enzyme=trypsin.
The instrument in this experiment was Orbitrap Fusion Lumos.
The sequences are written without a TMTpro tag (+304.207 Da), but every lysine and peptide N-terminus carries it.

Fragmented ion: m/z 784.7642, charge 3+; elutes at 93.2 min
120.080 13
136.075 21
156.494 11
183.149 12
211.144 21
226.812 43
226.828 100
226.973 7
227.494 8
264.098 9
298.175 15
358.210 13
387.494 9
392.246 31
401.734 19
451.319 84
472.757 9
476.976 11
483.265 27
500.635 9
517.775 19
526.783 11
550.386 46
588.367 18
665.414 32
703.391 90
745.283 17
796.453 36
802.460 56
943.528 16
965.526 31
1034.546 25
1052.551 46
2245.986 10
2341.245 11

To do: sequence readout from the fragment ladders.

The precursor ion (m/z 784.7642, charge 3+) has a neutral mass of 2351.271 Da.

y series, C-terminal residue first, counted from water plus a proton (19.018):
y1 451.319: +432.301 = K(+304.21)
y2 550.386: +99.067 = V
y3 665.414: +115.028 = D
y4 796.453: +131.039 = M
y5 943.528: +147.075 = F
Last y ion to MH+: 1408.75 = an unresolved gap

b ions: N-terminus first, starting mass one proton (1.007):
b1 392.246: +391.239 = S with the terminal +304.21
b3 588.367: +196.121 = perhaps P + V (order unknown)
b4 703.391: +115.024 = D
b5 802.460: +99.069 = V
b6 965.526: +163.066 = Y
b7 1052.551: +87.025 = S

From b 1052.551, y 943.528 and the neutral mass: 357.21 = an unresolved gap

Together the steps give S[196.121 Da]DVYS[357.21 Da]FMDVK, with each open stretch written as its mass.

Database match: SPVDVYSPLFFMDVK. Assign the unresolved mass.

Gap 196.121 -> PV (196.121)
Gap 357.21 -> PLF (357.205)
Its calculated mass is 2351.273 Da, and the precursor gives 2351.271.

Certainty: confident, 99%
Peak labels: b(4) at 703.391, y(1) at 451.319, b(5) at 802.460, b(7) at 1052.551, y(2) at 550.386, y(4) at 796.453, y(3) at 665.414, b(1) at 392.246, b(6) at 965.526, b(7)-18 at 1034.546, Y immonium at 136.075, internal PL at 211.144, b(3) at 588.367, y(5) at 943.528, internal SPL at 298.175, internal PLF at 358.210, F immonium at 120.080, internal PL-28 at 183.149